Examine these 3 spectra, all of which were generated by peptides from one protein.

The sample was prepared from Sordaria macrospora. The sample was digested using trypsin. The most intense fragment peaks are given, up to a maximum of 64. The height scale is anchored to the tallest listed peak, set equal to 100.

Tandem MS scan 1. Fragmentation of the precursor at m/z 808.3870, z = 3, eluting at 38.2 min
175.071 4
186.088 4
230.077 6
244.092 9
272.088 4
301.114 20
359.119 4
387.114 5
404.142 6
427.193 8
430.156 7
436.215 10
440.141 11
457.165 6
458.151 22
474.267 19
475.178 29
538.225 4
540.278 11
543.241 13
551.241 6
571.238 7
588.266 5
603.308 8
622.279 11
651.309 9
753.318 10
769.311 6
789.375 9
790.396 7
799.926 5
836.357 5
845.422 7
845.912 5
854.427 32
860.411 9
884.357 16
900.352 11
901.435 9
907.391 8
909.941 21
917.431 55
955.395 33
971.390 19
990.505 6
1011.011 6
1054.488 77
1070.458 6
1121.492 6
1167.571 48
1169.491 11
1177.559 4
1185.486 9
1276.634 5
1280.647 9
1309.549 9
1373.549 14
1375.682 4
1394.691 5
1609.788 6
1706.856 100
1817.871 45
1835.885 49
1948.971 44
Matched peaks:
175.071 b2
186.088 internal NA
230.077 internal DN
272.088 b3-H2O
301.114 internal DNA
387.114 b4-NH3
404.142 b4
427.193 internal PTNN
457.165 b5-H2O
458.151 b5-NH3
474.267 y4
475.178 b5
540.278 internal PTNNI
571.238 b6-NH3
588.266 b6
603.308 y5
789.375 y7
845.422 y16-NH3++
860.411 y8
909.941 y17-NH3++
917.431 y9
1054.488 y10
1167.571 y11
1280.647 y12
1394.691 y13
1609.788 y15
1706.856 y16
1817.871 y17-H2O
1835.885 y17
1948.971 y18
Putative peptide: SSDNAIEPTNNIIHGAGEEPTTR
How sure: 0.99

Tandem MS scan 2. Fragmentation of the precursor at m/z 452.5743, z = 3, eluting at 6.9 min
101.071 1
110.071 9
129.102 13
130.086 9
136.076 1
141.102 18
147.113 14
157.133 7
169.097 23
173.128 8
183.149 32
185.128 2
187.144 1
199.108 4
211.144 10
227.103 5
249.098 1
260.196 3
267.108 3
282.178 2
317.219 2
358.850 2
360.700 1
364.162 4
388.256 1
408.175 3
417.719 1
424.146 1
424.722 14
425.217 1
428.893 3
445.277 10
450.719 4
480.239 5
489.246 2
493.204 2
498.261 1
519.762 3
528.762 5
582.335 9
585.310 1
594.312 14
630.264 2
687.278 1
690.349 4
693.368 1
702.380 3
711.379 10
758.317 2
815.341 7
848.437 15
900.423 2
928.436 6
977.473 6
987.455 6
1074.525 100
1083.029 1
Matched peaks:
110.071 H immonium
129.102 y1-H2O
130.086 y1-NH3
141.102 a2
147.113 y1
169.097 b2
183.149 internal PL-CO
199.108 internal PE-CO
211.144 internal PL
227.103 internal PE
249.098 internal EH-H2O
260.196 y2
267.108 internal EH
282.178 b3
317.219 y3
358.850 y10+++
364.162 internal PEH
388.256 y4
424.722 y8++
428.893 y12+++
445.277 y5
480.239 y9-H2O++
489.246 y9++
493.204 internal PEHE
528.762 y10-H2O++
582.335 y6
585.310 y11-H2O++
594.312 y11++
630.264 internal PEHEH
693.368 y7-H2O
711.379 y7
848.437 y8
977.473 y9
1074.525 y10
Putative peptide: APLPEHEHGAGIK
How sure: 0.99

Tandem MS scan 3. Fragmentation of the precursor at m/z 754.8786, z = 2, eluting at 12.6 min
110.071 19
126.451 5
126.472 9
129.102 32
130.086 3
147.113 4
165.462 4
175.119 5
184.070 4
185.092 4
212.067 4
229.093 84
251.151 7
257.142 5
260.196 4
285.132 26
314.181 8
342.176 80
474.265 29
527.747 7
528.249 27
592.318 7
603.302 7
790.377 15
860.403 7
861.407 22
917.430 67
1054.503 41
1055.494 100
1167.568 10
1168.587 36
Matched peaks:
110.071 H immonium
175.119 y1
212.067 b2-NH3
229.093 b2
251.151 internal IH
314.181 a3
342.176 b3
474.265 y4
527.747 y10++
592.318 b5
603.302 y5
860.403 y8
917.430 y9
1167.568 y11
Putative peptide: NNIIHGAGEEPTTR
How sure: 0.99

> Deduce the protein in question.
Uncharacterized protein (SMACR_01240, A0A8S8ZG55).

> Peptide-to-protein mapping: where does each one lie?
SSDNAIEPTNNIIHGAGEEPTTR (62-84), NNIIHGAGEEPTTR (71-84), APLPEHEHGAGIK (92-104).

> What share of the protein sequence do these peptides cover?
27% (36 of 135 residues).